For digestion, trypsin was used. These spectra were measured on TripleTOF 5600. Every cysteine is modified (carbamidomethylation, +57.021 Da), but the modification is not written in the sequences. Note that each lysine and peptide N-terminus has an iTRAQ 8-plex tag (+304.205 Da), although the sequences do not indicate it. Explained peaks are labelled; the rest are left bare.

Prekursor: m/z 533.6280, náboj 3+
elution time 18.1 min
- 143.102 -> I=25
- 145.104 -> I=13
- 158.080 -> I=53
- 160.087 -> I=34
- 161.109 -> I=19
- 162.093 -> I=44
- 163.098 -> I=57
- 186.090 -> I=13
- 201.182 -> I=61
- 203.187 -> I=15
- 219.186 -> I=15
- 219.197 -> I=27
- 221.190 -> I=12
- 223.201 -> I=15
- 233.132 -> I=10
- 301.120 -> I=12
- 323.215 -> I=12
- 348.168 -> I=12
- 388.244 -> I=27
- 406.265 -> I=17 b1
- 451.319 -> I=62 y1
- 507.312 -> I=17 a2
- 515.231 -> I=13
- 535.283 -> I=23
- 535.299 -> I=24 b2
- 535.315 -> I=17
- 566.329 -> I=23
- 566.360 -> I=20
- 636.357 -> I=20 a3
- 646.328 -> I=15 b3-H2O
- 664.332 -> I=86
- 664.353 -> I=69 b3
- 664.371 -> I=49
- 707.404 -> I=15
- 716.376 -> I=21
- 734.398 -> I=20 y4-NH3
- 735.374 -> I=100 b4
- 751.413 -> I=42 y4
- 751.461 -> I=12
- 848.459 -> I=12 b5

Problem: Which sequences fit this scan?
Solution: TEEAIGQDK
Conf.: near certain, 99%
Alternatives: none in contention

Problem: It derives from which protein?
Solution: Medium-chain acyl-CoA ligase ACSF2, mitochondrial (ACSF2, A0ABI8ADC0), residues 451 to 459.

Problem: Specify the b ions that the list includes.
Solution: b1, b2, b3, b4 and b5.